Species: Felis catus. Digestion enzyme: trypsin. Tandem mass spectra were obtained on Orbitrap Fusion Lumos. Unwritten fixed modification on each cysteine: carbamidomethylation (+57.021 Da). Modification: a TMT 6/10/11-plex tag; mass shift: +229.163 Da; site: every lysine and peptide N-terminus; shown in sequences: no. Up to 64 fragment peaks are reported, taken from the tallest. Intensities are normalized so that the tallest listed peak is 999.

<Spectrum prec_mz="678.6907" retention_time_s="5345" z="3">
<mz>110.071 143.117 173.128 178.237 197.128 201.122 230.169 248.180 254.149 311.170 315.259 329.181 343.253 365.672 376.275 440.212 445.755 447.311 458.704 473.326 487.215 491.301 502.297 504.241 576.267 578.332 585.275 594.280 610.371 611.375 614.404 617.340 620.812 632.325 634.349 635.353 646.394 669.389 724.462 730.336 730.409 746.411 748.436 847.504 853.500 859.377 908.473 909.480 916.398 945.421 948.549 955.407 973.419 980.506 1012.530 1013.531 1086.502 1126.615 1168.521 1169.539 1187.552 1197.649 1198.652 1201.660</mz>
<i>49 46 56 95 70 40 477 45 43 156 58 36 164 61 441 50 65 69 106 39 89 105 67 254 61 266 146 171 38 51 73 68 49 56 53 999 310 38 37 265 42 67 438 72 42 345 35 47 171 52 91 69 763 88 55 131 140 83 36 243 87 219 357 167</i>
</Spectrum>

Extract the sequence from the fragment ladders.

At charge 3+, a precursor m/z of 678.6907 gives a neutral mass of 2033.050 Da.

y series, C-terminal residue first, counted from water plus a proton (19.018):
y1 376.275: +357.257 = K(+229.16)
y2 491.301: +115.026 = D
y3 578.332: +87.031 = S
y4 635.353: +57.021 = G
y5 748.436: +113.083 = L/I
y6 847.504: +99.068 = V
y7 948.549: +101.045 = T
Final y -> MH+: 1085.51 = residues left unassigned

Series: b; read from: N-terminus; start: a proton (1.007):
b2 504.241: +503.234 = a gap, perhaps C(+57.02) + N, after taking off the terminal +229.16
b4 730.336: +226.095 = a gap, perhaps E + P
b5 859.377: +129.041 = E
b6 916.398: +57.021 = G
b7 973.419: +57.021 = G
b8 1086.502: +113.083 = L/I
b9 1187.552: +101.050 = T

Partial sequence: <gap 503.234><gap 226.095>EGGLTVLGSDK. Mass does not tell L from I, so L stands for either.

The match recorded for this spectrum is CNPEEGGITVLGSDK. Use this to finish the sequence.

[TMT6plex]-C[Carbamidomethyl]N weighs 503.237, for the gap of 503.234.
PE weighs 226.095, for the gap of 226.095.
Its calculated mass is 2033.051 Da, and the precursor gives 2033.050.

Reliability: high, 99%
Marked peaks: 635.353 is y4, 973.419 is b7, 230.169 is intact tag, 376.275 is y1, 748.436 is y5, 859.377 is b5, 578.332 is y3, 730.336 is b4, 504.241 is b2, 1169.539 is b9-H2O, 916.398 is b6, 1086.502 is b8, 491.301 is y2, 948.549 is y7, 487.215 is b2-NH3, 1187.552 is b9, 847.504 is y6, 955.407 is b7-H2O, 617.340 is y4-H2O, 173.128 is internal-TV-CO, 945.421 is a7, 201.122 is internal-TV, 329.181 is internal-GGIT